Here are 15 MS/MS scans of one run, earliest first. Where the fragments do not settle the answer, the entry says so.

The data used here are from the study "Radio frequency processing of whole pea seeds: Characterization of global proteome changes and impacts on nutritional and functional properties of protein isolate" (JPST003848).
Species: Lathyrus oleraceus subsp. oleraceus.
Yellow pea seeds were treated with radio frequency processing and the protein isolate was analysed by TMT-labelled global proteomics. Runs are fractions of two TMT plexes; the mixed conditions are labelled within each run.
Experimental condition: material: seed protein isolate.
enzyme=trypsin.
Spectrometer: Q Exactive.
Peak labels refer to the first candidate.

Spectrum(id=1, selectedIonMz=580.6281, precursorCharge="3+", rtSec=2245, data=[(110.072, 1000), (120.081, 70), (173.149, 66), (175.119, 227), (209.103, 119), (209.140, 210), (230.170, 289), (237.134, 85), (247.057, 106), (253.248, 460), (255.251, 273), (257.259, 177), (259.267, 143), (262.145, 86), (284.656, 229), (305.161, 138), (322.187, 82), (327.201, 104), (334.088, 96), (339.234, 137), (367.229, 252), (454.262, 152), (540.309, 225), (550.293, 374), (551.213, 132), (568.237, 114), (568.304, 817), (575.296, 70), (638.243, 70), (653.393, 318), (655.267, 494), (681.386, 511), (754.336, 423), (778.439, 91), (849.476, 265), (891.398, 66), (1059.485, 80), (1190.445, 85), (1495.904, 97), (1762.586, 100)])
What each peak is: 110.072 = imm H; 120.081 = imm F; 175.119 = y1; 209.103 = internal AH; 209.140 = internal HV-CO; 230.170 = intact tag; 237.134 = internal HV; 247.057 = internal PC[+45.9877]; 284.656 = b3++; 305.161 = y2-NH3; 322.187 = y2; 334.088 = internal SPC[+45.9877]; 339.234 = a1; 367.229 = b1; 454.262 = b2; 540.309 = a3; 550.293 = b3-H2O; 551.213 = y4-NH3; 568.237 = y4; 568.304 = b3; 638.243 = y5-NH3; 653.393 = a4; 655.267 = y5; 681.386 = b4; 754.336 = y6; 778.439 = b5; 849.476 = b6; 891.398 = y7; 1059.485 = y9
Best candidate: [+229.1629]-HSNIPAHVSPC[+45.9877]FR
Confidence: 0.90

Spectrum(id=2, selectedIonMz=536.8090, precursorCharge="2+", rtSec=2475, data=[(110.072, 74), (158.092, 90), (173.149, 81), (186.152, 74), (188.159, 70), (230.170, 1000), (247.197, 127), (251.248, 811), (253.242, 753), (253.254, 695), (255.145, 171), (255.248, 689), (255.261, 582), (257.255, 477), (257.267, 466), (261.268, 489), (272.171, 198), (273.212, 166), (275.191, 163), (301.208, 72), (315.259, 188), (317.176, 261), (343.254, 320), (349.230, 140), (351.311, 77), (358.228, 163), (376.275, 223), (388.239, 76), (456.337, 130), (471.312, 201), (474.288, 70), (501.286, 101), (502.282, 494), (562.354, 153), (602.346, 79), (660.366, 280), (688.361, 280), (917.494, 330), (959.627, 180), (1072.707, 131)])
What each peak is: 158.092 = y1-NH3; 230.170 = intact tag; 255.145 = y2-NH3; 272.171 = y2; 273.212 = a1; 301.208 = b1; 388.239 = b2; 474.288 = a3; 502.282 = b3; 660.366 = a4; 688.361 = b4
Best candidate: [+229.1629]-ASNWIPR
Confidence: 0.90

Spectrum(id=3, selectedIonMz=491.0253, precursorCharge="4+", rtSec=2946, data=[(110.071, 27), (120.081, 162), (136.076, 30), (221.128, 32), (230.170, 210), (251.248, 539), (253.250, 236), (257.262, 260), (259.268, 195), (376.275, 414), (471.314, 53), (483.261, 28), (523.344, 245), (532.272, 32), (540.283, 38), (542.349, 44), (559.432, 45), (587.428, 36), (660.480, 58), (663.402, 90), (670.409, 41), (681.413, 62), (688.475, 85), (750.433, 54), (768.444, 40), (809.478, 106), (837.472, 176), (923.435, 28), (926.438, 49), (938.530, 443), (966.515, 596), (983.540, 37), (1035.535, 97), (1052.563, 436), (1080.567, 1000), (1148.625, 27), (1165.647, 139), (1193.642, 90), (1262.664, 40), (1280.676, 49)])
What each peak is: 120.081 = imm F; 230.170 = intact tag; 376.275 = y1; 523.344 = y2; 532.272 = b5-NH3++; 559.432 = a1; 587.428 = b1; 660.480 = a2; 663.402 = y4-H2O; 681.413 = y4; 688.475 = b2; 750.433 = y5-H2O; 768.444 = y5; 809.478 = a3; 837.472 = b3; 966.515 = b4; 1052.563 = a5; 1080.567 = b5; 1165.647 = a6; 1193.642 = b6; 1262.664 = b7-H2O; 1280.676 = b7
Best candidate: [+229.1629]-K[+229.1629]TC[+45.9877]ENLSGTFK[+229.1629]
Confidence: 0.90

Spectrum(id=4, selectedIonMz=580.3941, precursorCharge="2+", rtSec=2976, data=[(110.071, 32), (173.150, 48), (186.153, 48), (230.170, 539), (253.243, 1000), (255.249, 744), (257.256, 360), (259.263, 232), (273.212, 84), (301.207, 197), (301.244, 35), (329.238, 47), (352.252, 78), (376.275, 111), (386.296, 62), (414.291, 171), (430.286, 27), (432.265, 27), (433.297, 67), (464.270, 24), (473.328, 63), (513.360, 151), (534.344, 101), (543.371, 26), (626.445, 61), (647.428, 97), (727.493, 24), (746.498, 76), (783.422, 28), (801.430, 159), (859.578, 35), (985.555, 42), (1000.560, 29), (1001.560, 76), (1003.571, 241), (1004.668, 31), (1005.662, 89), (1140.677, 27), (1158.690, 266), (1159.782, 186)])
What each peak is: 230.170 = intact tag; 273.212 = a1; 301.207 = b1; 376.275 = y1; 386.296 = a2; 414.291 = b2; 433.297 = y2; 513.360 = b3; 534.344 = y3; 626.445 = b4; 647.428 = y4; 727.493 = b5; 746.498 = y5; 859.578 = y6; 1159.782 = parent
Best candidate: [+229.1629]-AIVLTGK[+229.1629]
Confidence: 0.99

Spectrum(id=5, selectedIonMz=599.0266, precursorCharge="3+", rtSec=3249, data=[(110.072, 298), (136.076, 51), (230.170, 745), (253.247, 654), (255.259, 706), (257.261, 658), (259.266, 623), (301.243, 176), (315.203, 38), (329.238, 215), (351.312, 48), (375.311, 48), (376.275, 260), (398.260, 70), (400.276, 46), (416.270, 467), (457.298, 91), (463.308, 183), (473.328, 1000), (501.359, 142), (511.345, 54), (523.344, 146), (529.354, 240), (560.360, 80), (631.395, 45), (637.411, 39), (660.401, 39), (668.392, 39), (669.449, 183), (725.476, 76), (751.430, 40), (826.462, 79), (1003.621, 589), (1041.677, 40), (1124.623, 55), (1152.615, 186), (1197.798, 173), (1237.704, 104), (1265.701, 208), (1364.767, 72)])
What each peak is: 110.072 = imm H; 230.170 = intact tag; 376.275 = y1; 400.276 = b2; 457.298 = b3; 523.344 = y2; 660.401 = y3; 668.392 = b5; 751.430 = b6-H2O; 826.462 = b7
Best candidate: [+229.1629]-GIGPNTGVPLHFK[+229.1629]
Confidence: 0.90

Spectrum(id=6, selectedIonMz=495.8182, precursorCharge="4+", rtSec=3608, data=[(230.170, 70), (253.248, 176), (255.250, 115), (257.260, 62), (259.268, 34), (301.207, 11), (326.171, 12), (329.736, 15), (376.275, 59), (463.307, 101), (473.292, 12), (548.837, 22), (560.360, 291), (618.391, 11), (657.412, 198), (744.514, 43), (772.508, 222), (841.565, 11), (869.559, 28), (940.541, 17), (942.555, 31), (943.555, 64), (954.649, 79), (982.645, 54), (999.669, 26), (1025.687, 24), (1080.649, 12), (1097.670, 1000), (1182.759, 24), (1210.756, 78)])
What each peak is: 230.170 = intact tag; 301.207 = b1; 326.171 = internal PLD; 329.736 = b2++; 376.275 = y1; 463.307 = y2; 560.360 = y3; 657.412 = y4; 744.514 = a3; 772.508 = b3; 841.565 = a4; 869.559 = b4; 954.649 = a5; 982.645 = b5; 1080.649 = b6-NH3; 1097.670 = b6; 1182.759 = a7; 1210.756 = b7
Best candidate: [+229.1629]-AK[+229.1629]NPLDLLPPSK[+229.1629]
Confidence: 0.99

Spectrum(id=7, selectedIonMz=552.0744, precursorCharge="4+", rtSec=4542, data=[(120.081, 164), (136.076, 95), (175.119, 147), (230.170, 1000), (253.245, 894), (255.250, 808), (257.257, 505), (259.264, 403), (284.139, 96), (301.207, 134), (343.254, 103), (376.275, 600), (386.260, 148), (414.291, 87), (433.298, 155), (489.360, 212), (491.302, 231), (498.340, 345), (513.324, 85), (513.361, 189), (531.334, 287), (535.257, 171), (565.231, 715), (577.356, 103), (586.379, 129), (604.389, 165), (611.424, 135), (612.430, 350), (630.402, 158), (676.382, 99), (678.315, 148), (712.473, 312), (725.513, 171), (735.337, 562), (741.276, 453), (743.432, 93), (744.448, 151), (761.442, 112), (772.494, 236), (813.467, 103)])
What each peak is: 230.170 = intact tag; 301.207 = b1; 376.275 = y1; 489.360 = y2; 565.231 = b3; 586.379 = internal EVK[+229.1629]; 678.315 = b4; 735.337 = b5; 772.494 = y4
Best candidate: [+229.1629]-AC[+45.9877]DLGLEVK[+229.1629]PWIK[+229.1629]
Confidence: 0.90

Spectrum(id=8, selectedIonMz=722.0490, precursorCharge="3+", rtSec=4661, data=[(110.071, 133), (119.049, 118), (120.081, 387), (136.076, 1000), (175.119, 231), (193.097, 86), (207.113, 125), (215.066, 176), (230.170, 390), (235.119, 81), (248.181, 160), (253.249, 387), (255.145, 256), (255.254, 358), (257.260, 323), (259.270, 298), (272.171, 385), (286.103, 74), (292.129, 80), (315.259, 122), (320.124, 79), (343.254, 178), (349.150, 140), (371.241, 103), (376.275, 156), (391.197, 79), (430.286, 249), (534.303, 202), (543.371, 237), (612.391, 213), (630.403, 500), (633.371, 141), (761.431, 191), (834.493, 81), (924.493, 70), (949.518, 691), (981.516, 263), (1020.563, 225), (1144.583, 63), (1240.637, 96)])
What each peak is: 120.081 = imm F; 136.076 = imm Y; 175.119 = y1; 230.170 = intact tag; 255.145 = y2-NH3; 272.171 = y2; 292.129 = internal YQ; 315.259 = a1; 320.124 = internal FGD; 343.254 = b1; 349.150 = internal GYQ; 371.241 = y3; 391.197 = internal YQV; 430.286 = b2; 534.303 = y4; 543.371 = b3; 612.391 = b4-H2O; 630.403 = b4; 633.371 = y5; 761.431 = y6; 834.493 = b6; 924.493 = y7; 949.518 = b7; 981.516 = y8; 1020.563 = b8; 1144.583 = y9; 1240.637 = b10
Best candidate: [+229.1629]-ISLSFGDAYGYQVYVPR
Confidence: 0.99

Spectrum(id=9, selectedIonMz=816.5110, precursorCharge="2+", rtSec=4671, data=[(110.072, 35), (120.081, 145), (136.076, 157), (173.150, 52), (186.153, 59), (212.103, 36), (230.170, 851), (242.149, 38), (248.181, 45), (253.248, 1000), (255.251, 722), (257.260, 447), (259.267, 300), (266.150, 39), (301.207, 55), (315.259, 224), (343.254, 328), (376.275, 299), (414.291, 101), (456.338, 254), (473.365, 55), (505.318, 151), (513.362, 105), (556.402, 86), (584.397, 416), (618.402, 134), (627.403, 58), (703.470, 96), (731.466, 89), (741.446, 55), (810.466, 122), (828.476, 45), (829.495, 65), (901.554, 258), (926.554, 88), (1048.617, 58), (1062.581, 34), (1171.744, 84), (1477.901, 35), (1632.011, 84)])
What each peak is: 120.081 = imm F; 230.170 = intact tag; 315.259 = a1; 343.254 = b1; 376.275 = y1; 456.338 = b2; 505.318 = y2; 556.402 = a3; 584.397 = b3; 618.402 = y3; 703.470 = a4; 731.466 = b4; 901.554 = y6; 1048.617 = y7; 1632.011 = parent
Best candidate: [+229.1629]-LLQFPSVLEK[+229.1629]
Confidence: 0.99
Probable co-eluting peptide: [+229.1629]-AIVNNSYAYFFPPNIEK[+229.1629], charge 3, m/z 815.78; its peaks: 414.291 = b2; 513.362 = b3; 627.403 = b4; 741.446 = b5; 828.476 = b6; 829.495 = y5; 926.554 = y6; 1062.581 = b8

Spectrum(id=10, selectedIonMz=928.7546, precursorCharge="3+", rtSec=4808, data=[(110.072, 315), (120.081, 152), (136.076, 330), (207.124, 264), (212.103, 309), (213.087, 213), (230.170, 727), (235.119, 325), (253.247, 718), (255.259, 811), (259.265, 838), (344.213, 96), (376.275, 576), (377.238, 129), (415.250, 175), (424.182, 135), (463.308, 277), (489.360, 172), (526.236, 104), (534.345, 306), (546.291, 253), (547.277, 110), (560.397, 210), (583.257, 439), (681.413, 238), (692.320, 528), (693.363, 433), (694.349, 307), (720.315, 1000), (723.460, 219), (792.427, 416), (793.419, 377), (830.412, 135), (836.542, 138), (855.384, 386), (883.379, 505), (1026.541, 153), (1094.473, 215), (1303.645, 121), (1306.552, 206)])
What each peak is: 110.072 = imm H; 120.081 = imm F; 136.076 = imm Y; 230.170 = intact tag; 376.275 = y1; 377.238 = b1; 424.182 = internal PNPD; 463.308 = y2; 526.236 = b2; 534.345 = y3; 583.257 = b3; 681.413 = y4; 692.320 = a4; 720.315 = b4; 830.412 = y5; 855.384 = a5; 883.379 = b5; 1094.473 = b7; 1306.552 = b9
Best candidate: [+229.1629]-FC[+45.9877]GHYPNPDIEYGWC[+45.9877]FASK[+229.1629]
Confidence: 0.90

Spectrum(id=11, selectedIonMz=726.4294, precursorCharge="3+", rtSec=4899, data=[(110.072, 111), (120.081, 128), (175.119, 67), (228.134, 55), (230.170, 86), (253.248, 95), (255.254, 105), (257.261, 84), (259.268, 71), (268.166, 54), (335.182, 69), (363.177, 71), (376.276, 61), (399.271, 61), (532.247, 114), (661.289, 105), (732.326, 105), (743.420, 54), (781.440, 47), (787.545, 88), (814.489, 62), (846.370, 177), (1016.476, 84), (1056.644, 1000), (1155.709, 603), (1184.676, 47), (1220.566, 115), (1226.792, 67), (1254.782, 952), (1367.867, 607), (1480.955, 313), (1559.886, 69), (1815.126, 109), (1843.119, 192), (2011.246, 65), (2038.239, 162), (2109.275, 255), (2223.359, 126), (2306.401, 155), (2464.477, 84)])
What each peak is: 120.081 = imm F; 230.170 = intact tag; 376.276 = y1; 781.440 = y5; 814.489 = b6; 1184.676 = b9
Best candidate: [+229.1629]-VVVGETLQEIVFNSGK[+229.1629]
Confidence: 0.90

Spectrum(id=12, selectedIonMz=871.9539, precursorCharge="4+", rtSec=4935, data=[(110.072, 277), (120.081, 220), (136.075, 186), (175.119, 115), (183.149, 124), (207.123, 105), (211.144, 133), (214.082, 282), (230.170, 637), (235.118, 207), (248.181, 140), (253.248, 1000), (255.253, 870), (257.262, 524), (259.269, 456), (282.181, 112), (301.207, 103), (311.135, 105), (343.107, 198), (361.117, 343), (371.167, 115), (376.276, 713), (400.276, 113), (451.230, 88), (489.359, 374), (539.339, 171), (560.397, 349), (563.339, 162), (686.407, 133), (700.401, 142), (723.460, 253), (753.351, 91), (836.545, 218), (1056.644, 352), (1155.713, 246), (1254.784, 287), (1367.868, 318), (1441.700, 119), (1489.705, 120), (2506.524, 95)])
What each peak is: 110.072 = imm H; 120.081 = imm F; 136.075 = imm Y; 230.170 = intact tag; 282.181 = internal PLA; 301.207 = b1; 361.117 = internal NDM; 376.276 = y1; 400.276 = b2; 539.339 = y2; 563.339 = b3; 686.407 = y3; 700.401 = b4
Best candidate: [+229.1629]-AVYHM[+15.9949]PTTENDMPSGSIPLALQSLFYK[+229.1629]
Confidence: 0.60
Could also be: [+229.1629]-AVYHMPTTENDM[+15.9949]PSGSIPLALQSLFYK[+229.1629] (0.30)

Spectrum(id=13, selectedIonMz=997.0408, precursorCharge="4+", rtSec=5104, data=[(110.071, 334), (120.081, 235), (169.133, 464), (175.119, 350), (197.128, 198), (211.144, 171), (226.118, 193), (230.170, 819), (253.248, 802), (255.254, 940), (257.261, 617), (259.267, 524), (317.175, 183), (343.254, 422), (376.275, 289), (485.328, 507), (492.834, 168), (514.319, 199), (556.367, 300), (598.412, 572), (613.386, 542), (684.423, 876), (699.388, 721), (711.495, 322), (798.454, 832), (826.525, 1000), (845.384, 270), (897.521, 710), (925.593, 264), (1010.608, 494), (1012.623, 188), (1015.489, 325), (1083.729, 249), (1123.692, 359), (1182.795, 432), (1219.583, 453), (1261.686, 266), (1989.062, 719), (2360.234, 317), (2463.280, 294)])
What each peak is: 110.071 = imm H; 120.081 = imm F; 175.119 = y1; 230.170 = intact tag; 343.254 = b1; 485.328 = b3; 598.412 = b4; 711.495 = b5; 826.525 = b6; 925.593 = b7; 1012.623 = b8; 1261.686 = y12; 1989.062 = y18
Best candidate: [+229.1629]-LAALLDVSPVTDVTGISDSHTFVRPIYAGNALSTVR
Confidence: 0.90

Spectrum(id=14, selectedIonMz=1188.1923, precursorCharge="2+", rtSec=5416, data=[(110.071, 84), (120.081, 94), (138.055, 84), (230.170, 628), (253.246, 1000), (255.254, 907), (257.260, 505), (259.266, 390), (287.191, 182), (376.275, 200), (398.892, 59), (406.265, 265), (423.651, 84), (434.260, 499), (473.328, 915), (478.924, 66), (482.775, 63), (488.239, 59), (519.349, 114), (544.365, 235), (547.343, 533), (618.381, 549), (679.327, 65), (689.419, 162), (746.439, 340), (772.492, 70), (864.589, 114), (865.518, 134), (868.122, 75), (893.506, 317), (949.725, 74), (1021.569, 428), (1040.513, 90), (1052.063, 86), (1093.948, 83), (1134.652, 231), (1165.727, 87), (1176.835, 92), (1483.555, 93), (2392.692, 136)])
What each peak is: 120.081 = imm F; 230.170 = intact tag; 287.191 = b1; 376.275 = y1; 406.265 = a2; 434.260 = b2; 473.328 = y2; 519.349 = a3; 544.365 = y3; 547.343 = b3; 618.381 = b4; 689.419 = b5; 746.439 = b6; 865.518 = a7; 893.506 = b7; 1021.569 = b9; 1134.652 = b10
Best candidate: [+229.1629]-GFIAAGFAGIILEDQVAPK[+229.1629]
Confidence: 0.99

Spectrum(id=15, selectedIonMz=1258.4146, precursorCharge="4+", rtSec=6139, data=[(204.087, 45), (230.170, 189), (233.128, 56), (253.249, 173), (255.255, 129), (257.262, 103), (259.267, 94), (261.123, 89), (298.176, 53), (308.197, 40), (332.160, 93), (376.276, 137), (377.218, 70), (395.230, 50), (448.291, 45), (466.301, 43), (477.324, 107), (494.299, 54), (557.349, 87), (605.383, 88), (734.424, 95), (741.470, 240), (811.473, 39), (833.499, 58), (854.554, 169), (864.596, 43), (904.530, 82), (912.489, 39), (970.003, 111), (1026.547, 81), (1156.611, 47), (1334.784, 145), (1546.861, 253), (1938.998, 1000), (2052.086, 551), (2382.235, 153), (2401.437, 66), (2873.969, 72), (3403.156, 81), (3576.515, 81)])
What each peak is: 230.170 = intact tag; 233.128 = internal PY-CO; 261.123 = internal PY; 298.176 = internal PLS; 308.197 = internal IPP; 332.160 = internal PYA; 376.276 = y1; 395.230 = internal PPLS; 477.324 = y2; 494.299 = internal PPLSV; 605.383 = y3; 734.424 = y4; 833.499 = y5; 904.530 = y6; 912.489 = b13++; 970.003 = b14++; 1026.547 = b15++; 1156.611 = b17++; 1334.784 = b9; 1546.861 = b11; 1938.998 = b14; 2052.086 = b15
Best candidate: [+229.1629]-TVFGGQASK[+229.1629]PDYNDIPYAVFC[+45.9877]IPPLSVVGLSEEQAVEQTK[+229.1629]
Confidence: 0.90